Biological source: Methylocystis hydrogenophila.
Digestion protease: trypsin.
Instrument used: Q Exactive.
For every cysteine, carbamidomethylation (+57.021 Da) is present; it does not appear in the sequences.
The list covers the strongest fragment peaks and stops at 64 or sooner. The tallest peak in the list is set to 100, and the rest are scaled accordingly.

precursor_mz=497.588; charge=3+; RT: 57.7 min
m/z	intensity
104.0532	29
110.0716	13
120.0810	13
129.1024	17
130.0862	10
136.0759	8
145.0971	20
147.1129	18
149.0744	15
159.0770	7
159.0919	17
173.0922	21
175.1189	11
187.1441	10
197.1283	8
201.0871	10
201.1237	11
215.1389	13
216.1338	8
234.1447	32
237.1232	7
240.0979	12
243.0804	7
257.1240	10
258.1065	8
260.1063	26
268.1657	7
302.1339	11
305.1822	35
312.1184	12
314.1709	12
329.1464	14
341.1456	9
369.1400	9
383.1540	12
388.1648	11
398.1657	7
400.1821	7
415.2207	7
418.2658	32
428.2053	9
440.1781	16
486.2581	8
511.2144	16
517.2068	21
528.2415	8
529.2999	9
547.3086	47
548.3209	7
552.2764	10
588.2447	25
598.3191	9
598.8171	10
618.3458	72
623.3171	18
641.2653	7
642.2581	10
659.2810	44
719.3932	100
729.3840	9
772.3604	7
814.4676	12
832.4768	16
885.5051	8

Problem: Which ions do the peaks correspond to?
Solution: y7 (719.3932) | y6 (618.3458) | y5 (547.3086) | b6 (659.2810) | y3 (305.1822) | y4 (418.2658) | y2 (234.1447) | imm(M) (104.0532) | b2 (260.1063) | b5 (588.2447) | int. TA (173.0922) | b4 (517.2068) | int. TA-CO (145.0971) | y1 (147.1129) | y1-H2O (129.1024) | y8 (832.4768) | int. QEA (329.1464) | int. LT (215.1389) | int. QE-H2O (240.0979) | int. AEL (314.1709) | y8-H2O (814.4676) | int. TAE (302.1339) | b3 (388.1648) | y4-NH3²⁺ (201.1237) | int. EA (201.0871) | int. LT-CO (187.1441) | int. QQ (257.1240) | b6-NH3 (642.2581) | y1-NH3 (130.0862) | y5-H2O (529.2999) | y2-H2O (216.1338) | int. LT-H2O (197.1283) | int. QE (258.1065) | y9-H2O (885.5051) | int. QEAA (400.1821) | b7 (772.3604) | int. LTAE (415.2207) | b6-H2O (641.2653) | b2-NH3 (243.0804) | int. AS (159.0770)

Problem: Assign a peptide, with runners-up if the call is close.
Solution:
  MQQEAALTAELASK (confidence 99%)

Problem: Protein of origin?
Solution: Phasin domain-containing protein (F7D13_01360, A0ABX6EDN2, Methylocystis rosea), residues 54 to 67; the same sequence is also encoded elsewhere (other genes: 1).

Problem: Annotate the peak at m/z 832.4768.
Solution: Peak m/z 832.4768 -> y8: the last 8 residues (LTAELASK), charge 1+.